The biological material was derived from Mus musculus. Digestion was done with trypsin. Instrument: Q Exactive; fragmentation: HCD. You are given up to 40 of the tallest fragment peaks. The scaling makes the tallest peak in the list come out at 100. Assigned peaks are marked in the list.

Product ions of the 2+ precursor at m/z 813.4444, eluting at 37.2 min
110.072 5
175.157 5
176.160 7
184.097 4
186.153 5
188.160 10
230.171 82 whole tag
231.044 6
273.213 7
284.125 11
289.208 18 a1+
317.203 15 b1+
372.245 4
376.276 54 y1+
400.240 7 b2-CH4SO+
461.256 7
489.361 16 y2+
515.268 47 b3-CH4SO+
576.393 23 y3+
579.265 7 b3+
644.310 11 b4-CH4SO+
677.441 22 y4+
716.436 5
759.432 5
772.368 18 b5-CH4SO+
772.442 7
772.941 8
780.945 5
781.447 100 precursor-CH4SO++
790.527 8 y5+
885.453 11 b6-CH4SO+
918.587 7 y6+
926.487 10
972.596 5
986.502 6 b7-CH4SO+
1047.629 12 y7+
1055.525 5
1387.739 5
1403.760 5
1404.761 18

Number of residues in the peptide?
It contains 10 residues.

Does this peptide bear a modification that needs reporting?
Yes. Modification(s): a TMT 6/10/11-plex tag on the N-terminus, oxidation on M2 and a TMT 6/10/11-plex tag on K10.

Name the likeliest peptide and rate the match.
[TMT6plex]-SM[Oxidation]DEQLTSLK[TMT6plex]
P(correct): 99%

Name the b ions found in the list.
b1 and b3.